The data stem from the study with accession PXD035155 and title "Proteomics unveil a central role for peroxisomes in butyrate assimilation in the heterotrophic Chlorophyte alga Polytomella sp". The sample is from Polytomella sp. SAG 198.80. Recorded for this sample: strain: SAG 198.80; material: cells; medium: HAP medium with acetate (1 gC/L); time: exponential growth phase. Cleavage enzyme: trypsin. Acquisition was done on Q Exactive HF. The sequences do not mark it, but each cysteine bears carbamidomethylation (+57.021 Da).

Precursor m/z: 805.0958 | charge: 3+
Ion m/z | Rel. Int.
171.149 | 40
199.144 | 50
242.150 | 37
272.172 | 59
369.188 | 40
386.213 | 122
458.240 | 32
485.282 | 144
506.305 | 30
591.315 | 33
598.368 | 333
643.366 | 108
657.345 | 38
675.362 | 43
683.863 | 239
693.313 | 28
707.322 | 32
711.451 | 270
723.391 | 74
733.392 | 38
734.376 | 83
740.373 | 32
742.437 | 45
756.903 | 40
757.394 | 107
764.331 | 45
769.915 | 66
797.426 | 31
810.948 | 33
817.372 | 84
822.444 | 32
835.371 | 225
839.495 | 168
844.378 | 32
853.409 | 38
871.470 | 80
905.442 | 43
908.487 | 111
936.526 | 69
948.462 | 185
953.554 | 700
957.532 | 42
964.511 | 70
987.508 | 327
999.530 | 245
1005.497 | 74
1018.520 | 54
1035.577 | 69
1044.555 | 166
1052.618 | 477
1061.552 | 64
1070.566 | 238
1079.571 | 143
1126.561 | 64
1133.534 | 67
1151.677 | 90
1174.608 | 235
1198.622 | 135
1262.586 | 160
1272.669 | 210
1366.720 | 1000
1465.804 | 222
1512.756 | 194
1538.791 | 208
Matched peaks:
ion	m/z
y2	272.172
y3	386.213
y4	485.282
y5	598.368
y6	711.451
y7	839.495
y8	953.554
y9	1052.618
y10	1151.677
y13	1465.804
b3	242.150
b7	707.322
b8	764.331
b9	835.371
b10	948.462
b11	1005.497
b12	1133.534
b13	1262.586
y3-NH3	369.188
y8-NH3	936.526
y9-NH3	1035.577
b9-H2O	817.372
internal VV-CO	171.149
internal VV	199.144
Sequence: AAVFGCTGAIGQEVVNQLLVNPR (99%)
Modifications: only the fixed ones
Molecular formula: C105H173N31O32S
Theoretical neutral mass: 2412.2584 Da
Precursor mass error: +3.0 ppm
Share of listed intensity explained: 44%
Bonds covered: 16 of 22
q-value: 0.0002
Precursor neutral mass: 2412.266 Da